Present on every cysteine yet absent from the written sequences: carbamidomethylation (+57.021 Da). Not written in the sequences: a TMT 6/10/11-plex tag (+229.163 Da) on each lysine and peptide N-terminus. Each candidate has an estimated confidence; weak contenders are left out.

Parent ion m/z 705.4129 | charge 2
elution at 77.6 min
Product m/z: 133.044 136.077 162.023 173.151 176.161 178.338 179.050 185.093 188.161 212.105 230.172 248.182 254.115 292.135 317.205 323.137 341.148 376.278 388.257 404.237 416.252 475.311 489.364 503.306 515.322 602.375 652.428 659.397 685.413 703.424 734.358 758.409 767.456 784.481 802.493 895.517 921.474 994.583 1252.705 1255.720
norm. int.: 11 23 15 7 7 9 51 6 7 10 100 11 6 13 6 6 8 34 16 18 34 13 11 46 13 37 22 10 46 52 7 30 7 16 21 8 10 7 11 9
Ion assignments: {"y1": 376.278, "y2": 489.364, "y3": 652.428, "y4": 767.456, "y5": 895.517, "y6": 994.583, "b1": 416.252, "b2": 515.322, "b4": 758.409, "b5": 921.474, "a1": 388.257, "immonium Y": 136.077, "whole tag": 230.172}
ID: WVQDYIK - 50%; alternatively WVQDYLK - 50%
Observed mass: 1408.811 Da

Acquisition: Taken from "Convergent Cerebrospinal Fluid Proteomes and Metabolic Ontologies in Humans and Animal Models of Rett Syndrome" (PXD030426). Species in the dataset: Homo sapiens and Rattus norvegicus. The peptides come from proteins digested with trypsin. Instrument and fragmentation method: Orbitrap Fusion Lumos, HCD.